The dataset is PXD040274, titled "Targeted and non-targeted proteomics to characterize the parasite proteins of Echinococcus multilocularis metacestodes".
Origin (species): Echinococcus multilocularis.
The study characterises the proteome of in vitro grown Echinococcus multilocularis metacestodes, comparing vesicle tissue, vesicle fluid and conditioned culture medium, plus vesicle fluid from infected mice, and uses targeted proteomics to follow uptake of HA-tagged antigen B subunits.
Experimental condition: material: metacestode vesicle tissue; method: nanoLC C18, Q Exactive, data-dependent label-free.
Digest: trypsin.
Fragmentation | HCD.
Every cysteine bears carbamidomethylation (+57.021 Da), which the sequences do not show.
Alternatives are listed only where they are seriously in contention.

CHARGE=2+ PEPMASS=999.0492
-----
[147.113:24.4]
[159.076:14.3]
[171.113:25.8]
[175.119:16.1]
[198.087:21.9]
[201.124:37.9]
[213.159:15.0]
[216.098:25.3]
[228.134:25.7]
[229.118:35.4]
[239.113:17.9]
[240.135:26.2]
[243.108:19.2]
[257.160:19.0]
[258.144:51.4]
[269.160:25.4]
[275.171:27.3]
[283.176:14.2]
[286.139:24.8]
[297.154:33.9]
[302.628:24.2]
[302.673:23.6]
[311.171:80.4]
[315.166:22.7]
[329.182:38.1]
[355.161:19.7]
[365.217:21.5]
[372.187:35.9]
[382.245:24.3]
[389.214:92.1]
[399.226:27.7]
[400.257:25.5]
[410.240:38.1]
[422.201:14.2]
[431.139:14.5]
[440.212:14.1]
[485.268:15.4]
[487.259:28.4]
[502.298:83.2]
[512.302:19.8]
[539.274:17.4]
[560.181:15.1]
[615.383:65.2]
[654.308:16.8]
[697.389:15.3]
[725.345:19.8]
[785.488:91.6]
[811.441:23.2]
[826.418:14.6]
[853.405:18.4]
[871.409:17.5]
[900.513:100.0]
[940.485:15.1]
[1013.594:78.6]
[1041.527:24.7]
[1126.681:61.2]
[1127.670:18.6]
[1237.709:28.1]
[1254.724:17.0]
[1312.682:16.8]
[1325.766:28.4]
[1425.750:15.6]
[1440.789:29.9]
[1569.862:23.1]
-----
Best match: LGGTVEDAQLIDGLLLNQK
Estimated confidence: 99%
Could also be: none in contention
Modifications: none | Formula: C87H149N23O30 | Theoretical neutral mass: 1996.0841 Da | Precursor mass error: -0.1 ppm | Intensity explained: 70% | Bonds covered: 15 of 18 | Protein match: T-complex protein 1 subunit delta (EmuJ_000909400, A0A068YGI4) | Protein positions: 202-220 | Organism: Echinococcus multilocularis | Stretches of unproven order: L1-G2, A8-Q9, G13-L14
Fragment matches: 900.513 y8, 389.214 y3, 785.488 y7, 502.298 y4, 311.171 b4-H2O, 1013.594 y9, 615.383 y5, 1126.681 y10, 258.144 y2-NH3, 329.182 b4, 410.240 b5-H2O, 201.124 TV internal, 372.187 y3-NH3, 229.118 VE internal, 1440.789 y13, 1325.766 y12, 1237.709 y11-NH3, 399.226 LIDG internal, 275.171 y2, 171.113 b2, 228.134 b3, 216.098 GGT internal, 286.139 IDG internal, 147.113 y1, 1569.862 y14, 315.166 GGTV internal, 198.087 GGT-H2O internal, 725.345 b8-H2O, 243.108 NQ internal, 257.160 y2-H2O, 853.405 b9-H2O, 871.409 b9, 654.308 b7-H2O, 485.268 y4-NH3, 159.076 GT internal